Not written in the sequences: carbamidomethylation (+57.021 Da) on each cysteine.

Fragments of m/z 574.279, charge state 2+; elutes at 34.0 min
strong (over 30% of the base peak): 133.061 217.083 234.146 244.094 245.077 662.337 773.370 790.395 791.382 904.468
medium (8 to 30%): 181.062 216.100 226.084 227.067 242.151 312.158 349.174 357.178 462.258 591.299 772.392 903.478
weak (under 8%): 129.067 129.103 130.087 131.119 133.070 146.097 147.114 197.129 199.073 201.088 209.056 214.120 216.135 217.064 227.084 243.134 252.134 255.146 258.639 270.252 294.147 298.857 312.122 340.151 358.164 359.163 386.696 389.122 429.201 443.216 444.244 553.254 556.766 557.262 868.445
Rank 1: DQIQ[+0.9840]AELDSK
Confidence in the match: 65%
Lower-ranked matches: DQ[+0.9840]IQAELDSK (30%)
Too few site-determining ions to place the modification firmly.
Source protein: Sorting nexin-7 (SNX7, Q9UNH6) | Position in protein: 289-298 | Species: Homo sapiens
Fragment annotation (first sequence): y1-H2O (129.103), y1-NH3 (130.087), y1 (147.114), int. Q[+0.9840]A (201.088), a2 (216.100), y2-H2O (216.135), b2-H2O (226.084), b2-NH3 (227.067), y2 (234.146), int. QI (242.151), int. IQ[+0.9840] (243.134), b2 (244.094), b3-NH3 (340.151), y3 (349.174), b3 (357.178), int. ELD (358.164), int. AELD (429.201), int. IQ[+0.9840]AE (443.216), y4-H2O (444.244), y4 (462.258), b5 (557.262), y5 (591.299), y6 (662.337), y7-H2O (773.370), y7 (791.382), y8 (904.468)

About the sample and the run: The sample material stems from Homo sapiens. The proteins had been digested by trypsin. Precursor fragmentation: HCD.